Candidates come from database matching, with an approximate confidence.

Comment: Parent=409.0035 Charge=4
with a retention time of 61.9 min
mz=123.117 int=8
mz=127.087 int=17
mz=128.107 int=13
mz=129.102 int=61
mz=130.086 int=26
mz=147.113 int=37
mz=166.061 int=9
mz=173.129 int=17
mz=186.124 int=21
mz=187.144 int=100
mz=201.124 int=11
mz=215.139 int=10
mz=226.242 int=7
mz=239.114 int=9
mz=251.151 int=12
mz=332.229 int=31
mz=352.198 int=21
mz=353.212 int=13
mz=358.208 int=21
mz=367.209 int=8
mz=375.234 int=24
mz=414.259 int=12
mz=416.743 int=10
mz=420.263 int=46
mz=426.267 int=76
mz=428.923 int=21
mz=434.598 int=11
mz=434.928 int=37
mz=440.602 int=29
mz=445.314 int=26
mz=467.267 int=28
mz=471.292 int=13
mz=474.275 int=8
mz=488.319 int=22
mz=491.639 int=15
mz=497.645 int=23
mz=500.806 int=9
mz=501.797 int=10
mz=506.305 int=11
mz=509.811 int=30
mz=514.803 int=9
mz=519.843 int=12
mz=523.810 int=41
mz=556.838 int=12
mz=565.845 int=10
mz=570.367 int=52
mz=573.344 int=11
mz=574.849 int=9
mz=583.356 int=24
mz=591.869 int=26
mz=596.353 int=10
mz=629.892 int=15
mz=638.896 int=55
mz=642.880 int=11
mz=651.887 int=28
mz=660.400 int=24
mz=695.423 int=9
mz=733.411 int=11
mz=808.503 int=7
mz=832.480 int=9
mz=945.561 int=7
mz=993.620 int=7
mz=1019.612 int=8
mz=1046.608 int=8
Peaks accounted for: y1 +K at 147.113; y3 +GK(carb) at 375.234; y4 +I at 488.319; y11 2+ at 591.869; y12 2+ +H at 660.400; y12 3+ at 440.602; b2 +VT at 201.124; b9 2+ at 467.267; b10 +I at 1046.608; b10 2+ at 523.810; b11 2+ +V at 573.344; b12 2+ +I at 629.892; b12 3+ at 420.263; y1-H2O at 129.102; y1-NH3 at 130.086; y3-NH3 at 358.208; y4-NH3 at 471.292; y5-NH3 at 570.367; y9-NH3 at 993.620; y11-NH3 2+ at 583.356; y12-NH3 2+ at 651.887; b10-H2O 2+ at 514.803; a2 at 173.129; TIH internal at 352.198
Peptide call: VTIHTARPGIVIGK(carb)K
Estimated confidence: 90%
Not ruled out: none in contention
Calculated monoisotopic mass: 1631.9835 Da; Error: +0.8 ppm; Matched intensity: 45%; Bonds covered: 8 of 14; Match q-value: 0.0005; Neutral mass: 1631.985 Da; Stretches of unproven order: V1-T2, T5-G9, G13-K14

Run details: Proteins were subjected to digestion with trypsin. Instrument: Q Exactive HF; fragmentation: HCD.